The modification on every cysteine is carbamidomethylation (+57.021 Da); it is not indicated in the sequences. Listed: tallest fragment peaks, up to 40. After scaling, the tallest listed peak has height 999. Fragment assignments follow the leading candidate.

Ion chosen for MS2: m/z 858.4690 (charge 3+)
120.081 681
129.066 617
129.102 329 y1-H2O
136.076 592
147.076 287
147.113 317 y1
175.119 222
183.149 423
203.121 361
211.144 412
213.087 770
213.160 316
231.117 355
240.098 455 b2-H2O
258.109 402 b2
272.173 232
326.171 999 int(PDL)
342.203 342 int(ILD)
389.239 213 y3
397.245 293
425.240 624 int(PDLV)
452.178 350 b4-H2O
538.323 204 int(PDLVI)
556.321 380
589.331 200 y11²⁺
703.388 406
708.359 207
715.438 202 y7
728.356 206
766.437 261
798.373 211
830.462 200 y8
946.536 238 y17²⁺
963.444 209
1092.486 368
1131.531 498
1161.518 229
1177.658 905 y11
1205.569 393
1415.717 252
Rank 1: EQPDLVILDIIM(ox)PHLDGLGVLEK [fairly high, 90%]
Mods: oxidation on M12
Calculated mass: 2572.3822 Da
Error: +1.1 ppm
Further peaks fit a co-eluting peptide: MVAPIIEELADEMAGK (2+), giving b2 231.12, y9 963.44, y10 1092.49, y11 1205.57, y13 1415.72

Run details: Cleavage enzyme: trypsin. For these measurements the instrument was Orbitrap Exploris 480 and fragmentation was done by HCD.